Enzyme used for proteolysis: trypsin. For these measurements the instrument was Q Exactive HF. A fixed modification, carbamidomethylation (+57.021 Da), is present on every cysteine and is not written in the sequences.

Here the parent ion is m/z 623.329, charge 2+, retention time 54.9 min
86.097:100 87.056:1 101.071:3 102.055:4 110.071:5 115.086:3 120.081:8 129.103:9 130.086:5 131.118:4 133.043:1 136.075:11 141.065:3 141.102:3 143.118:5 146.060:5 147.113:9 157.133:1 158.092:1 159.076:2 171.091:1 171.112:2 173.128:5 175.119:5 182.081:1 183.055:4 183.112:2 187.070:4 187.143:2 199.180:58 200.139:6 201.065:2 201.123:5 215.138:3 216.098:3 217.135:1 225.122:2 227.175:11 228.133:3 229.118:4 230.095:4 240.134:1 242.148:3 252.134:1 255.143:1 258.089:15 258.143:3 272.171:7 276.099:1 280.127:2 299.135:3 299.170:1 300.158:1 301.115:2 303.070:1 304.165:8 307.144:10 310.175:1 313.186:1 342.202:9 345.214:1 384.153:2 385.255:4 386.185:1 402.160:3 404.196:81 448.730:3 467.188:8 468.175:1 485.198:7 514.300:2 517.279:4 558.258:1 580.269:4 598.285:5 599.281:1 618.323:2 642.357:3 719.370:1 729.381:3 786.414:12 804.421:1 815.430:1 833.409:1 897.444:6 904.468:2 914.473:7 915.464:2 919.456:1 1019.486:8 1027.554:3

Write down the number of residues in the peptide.
It contains 11 residues.

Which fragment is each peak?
{"86.10": "imm. L/I", "87.06": "imm. N", "129.10": "y1-H2O", "130.09": "y1-NH3", "133.04": "imm. C(cam)", "147.11": "y1", "159.08": "internal DA-CO", "187.07": "internal DA", "187.14": "internal TI-CO", "199.18": "a2", "201.12": "internal ID-CO", "215.14": "internal TI", "216.10": "internal NT", "227.18": "b2", "229.12": "internal ID", "230.10": "internal PC-CO", "258.09": "internal PC", "300.16": "internal IDA", "301.12": "internal DAN", "307.14": "y2", "342.20": "b3", "386.19": "y3-H2O", "402.16": "internal DANT", "404.20": "y3", "517.28": "y4", "618.32": "y5", "719.37": "y6", "729.38": "b7", "833.41": "y7", "904.47": "y8", "1019.49": "y9"}

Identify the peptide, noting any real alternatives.
LIDANTTIPCK
Reliability: 99%
Alternatives: none found

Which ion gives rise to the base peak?
Assignment for m/z 86.097: imm. L/I, i.e. the immonium ion of leucine or isoleucine.